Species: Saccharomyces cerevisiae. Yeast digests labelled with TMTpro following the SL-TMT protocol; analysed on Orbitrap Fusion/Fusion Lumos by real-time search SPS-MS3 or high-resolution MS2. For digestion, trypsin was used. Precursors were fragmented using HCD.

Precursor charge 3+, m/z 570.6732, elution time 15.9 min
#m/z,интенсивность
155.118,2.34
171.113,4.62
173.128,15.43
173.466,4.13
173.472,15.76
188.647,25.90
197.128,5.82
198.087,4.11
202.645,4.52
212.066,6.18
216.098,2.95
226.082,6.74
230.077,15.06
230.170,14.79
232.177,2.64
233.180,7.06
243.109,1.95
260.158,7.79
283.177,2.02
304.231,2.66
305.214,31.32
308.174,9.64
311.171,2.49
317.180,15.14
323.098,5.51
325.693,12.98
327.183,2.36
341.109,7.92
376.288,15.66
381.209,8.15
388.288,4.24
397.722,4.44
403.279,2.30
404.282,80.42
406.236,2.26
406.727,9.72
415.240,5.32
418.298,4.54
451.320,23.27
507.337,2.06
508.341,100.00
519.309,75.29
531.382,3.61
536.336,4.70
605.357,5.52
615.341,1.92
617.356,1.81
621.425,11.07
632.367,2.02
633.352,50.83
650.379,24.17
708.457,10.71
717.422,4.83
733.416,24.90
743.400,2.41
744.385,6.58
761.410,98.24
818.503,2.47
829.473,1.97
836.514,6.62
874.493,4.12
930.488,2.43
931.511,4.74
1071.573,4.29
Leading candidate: (+304.21)-VDNQIGASIGK(+304.21)
Confidence: confident, 99%
Modified residues: an iTRAQ 8-plex tag on the N-terminus and an iTRAQ 8-plex tag on K11
Elemental formula: C60[13C]14H128N20[15N]2O23
Mass error: +2.6 ppm
Cleavages seen: 10 of 10
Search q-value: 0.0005
Protein: V-type proton ATPase subunit C (VMA5, P31412)
Residues: 71-81
Protein's organism: Saccharomyces cerevisiae
Order not fixed by the main ion series: none
What each peak is: {"internal IG": 171.113, "internal GAS-H2O": 198.087, "internal GAS": 216.098, "internal DN": 230.077, "internal NQ": 243.109, "intact tag": 305.214, "a1": 376.288, "b1": 404.282, "y1": 451.320, "y2": 508.341, "b2": 519.309, "a3": 605.357, "b3-H2O": 615.341, "y3": 621.425, "b3": 633.352, "y4": 708.457, "a4": 733.416, "b4-H2O": 743.400, "b4-NH3": 744.385, "b4": 761.410, "y6-H2O": 818.503, "y6": 836.514, "b5": 874.493, "b6": 931.511, "b8-H2O": 1071.573}